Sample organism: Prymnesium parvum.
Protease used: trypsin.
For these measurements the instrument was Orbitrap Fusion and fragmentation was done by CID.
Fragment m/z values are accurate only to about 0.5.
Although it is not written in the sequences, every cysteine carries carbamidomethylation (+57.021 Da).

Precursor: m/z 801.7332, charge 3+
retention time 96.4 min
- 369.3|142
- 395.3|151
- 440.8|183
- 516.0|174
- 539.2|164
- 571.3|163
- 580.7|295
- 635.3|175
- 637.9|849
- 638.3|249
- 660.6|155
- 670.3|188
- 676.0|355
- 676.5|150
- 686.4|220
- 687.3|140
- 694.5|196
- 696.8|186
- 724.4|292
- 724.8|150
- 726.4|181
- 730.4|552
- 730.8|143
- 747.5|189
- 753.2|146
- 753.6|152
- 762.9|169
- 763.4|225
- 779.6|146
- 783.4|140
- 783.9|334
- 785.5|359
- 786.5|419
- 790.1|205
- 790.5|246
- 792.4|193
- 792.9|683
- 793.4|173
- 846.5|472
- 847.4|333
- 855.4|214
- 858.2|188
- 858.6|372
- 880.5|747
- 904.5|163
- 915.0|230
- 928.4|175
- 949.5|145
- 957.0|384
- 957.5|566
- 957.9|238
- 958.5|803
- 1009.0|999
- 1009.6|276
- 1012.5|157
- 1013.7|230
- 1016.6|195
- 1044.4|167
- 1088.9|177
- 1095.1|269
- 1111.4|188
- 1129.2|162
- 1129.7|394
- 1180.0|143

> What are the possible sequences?
VDTATSLSQLLGEHAPPPPEGMR (prob. 99%)

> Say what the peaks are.
440.8  y8^2
571.3  y5-H2O
637.9  y12^2
670.3  b7-H2O
686.4  y6
694.5  y13^2
730.4  y21^3
783.4  y7
858.6  y16^2
880.5  y8
915.0  y17^2
957.0  b19^2
958.5  y18^2
1009.0  y19^2
1016.6  b10
1044.4  y20^2
1095.1  y21^2
1129.7  b11

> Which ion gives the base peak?
The signal at m/z 1009.0 corresponds to y19^2, namely the last 19 residues (TSLSQLLGEHAPPPPEGMR), charge 2+.

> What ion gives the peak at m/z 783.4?
The peak at m/z 783.4 is y7: the last 7 residues (PPPEGMR), charge 1+.

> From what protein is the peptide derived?
UBX domain-containing protein (AB1Y20_019189, A0AB34JQP5), residues 100 to 122.

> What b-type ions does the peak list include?
b10, b11 and b19.